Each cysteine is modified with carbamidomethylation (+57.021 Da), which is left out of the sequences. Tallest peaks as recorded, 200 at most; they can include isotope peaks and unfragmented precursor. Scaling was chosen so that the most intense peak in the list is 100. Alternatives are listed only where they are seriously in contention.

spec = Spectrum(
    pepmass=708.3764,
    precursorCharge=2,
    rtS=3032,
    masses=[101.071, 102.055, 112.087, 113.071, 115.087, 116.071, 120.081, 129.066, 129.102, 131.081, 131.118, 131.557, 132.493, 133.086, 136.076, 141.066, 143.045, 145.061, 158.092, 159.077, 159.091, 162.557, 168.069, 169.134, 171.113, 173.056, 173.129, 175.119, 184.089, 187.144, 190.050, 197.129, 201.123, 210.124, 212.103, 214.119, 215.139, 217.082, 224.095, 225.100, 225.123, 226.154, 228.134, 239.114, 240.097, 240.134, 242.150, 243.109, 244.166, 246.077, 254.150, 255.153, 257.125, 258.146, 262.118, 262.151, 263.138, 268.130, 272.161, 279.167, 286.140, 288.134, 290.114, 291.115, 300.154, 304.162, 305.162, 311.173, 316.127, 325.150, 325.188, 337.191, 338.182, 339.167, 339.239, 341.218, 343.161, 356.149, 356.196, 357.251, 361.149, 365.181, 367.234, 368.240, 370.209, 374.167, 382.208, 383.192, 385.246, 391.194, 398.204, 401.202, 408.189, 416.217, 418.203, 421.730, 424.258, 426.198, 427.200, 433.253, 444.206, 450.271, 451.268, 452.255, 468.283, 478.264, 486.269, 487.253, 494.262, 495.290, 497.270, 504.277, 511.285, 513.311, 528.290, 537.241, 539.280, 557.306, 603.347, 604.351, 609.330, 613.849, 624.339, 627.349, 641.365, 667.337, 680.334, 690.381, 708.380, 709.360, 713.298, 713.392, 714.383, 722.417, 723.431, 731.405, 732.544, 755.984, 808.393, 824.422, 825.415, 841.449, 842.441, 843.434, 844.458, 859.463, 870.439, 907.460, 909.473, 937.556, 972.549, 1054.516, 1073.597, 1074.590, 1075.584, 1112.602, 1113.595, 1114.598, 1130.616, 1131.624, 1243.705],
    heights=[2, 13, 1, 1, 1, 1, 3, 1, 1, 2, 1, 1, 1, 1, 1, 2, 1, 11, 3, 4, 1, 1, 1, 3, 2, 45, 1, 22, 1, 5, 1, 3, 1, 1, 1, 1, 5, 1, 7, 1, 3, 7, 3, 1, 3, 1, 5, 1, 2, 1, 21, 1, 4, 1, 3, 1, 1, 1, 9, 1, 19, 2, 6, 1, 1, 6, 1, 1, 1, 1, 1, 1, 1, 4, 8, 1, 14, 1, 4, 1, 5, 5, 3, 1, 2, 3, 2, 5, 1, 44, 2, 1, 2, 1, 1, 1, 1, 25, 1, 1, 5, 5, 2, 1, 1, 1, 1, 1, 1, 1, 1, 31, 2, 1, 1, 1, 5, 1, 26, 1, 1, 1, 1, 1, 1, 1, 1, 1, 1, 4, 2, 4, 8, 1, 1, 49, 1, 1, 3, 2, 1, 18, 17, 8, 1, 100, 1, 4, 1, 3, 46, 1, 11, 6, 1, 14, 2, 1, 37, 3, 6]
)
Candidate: [Carbamyl]-ELGTIQQVISER
Reliability: probable
Chemical formula: C59H102N18O22
Explained intensity: 80%
Bond coverage: 11 of 11
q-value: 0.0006
Organism: Mus musculus
Neutral mass: 1414.738 Da
Explained peaks:
175.119  y1
304.162  y2
391.194  y3
504.277  y4
603.347  y5
731.405  y6
859.463  y7
972.549  y8
1073.597  y9
1130.616  y10
1243.705  y11
173.056  b1
286.140  b2
343.161  b3
444.206  b4
1112.602  b10
158.092  y1-NH3
374.167  y3-NH3
486.269  y4-H2O
487.253  y4-NH3
713.392  y6-H2O
714.383  y6-NH3
841.449  y7-H2O
842.441  y7-NH3
478.264  y8-NH3^2
268.130  b2-H2O
325.150  b3-H2O
426.198  b4-H2O
539.280  b5-H2O
667.337  b6-H2O
145.061  a1
258.146  a2
416.217  a4
708.380  p^2
131.081  internal-GT-CO
141.066  internal-GT-H2O
159.077  internal-GT
171.113  internal-LG
173.129  internal-IS-CO
187.144  internal-TI-CO
197.129  internal-TI-H2O
201.123  internal-IS
215.139  internal-TI
217.082  internal-SE
228.134  internal-QV
242.150  internal-IQ
254.150  internal-LGT-H2O
257.125  internal-QQ
272.161  internal-LGT
341.218  internal-QVI
356.196  internal-QQV
370.209  internal-IQQ
385.246  internal-LGTI
101.071  immonium Q
102.055  immonium E
112.087  immonium R-NH3
255.153  internal-LGT-H2O+i
305.162  y2+i
427.200  b4-H2O+i
604.351  y5+i
1113.595  b10+i
1114.598  b10+2i
1131.624  y10+i

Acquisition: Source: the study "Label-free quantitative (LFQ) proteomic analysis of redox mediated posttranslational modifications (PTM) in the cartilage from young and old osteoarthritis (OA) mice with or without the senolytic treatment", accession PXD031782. The material is from Mus musculus. The study asks whether intra-articular senolytic treatment (UBX0101, a p53/MDM2 interaction inhibitor) changes oxidative post-translational modifications (advanced glycation and lipoxidation end products) and protein abundance in knee joint cartilage of young and aged mice with surgically induced osteoarthritis. Young (10 week) and aged (19 month) male mice received anterior cruciate ligament transection and then vehicle or UBX0101 injections, and cartilage proteins were analysed by label-free proteomics. Conditions of this sample: strain: C57BL/6; material: knee joint cartilage; health: osteoarthritis (anterior cruciate ligament transection). Digestion: trypsin. Which instrument? Q Exactive HF.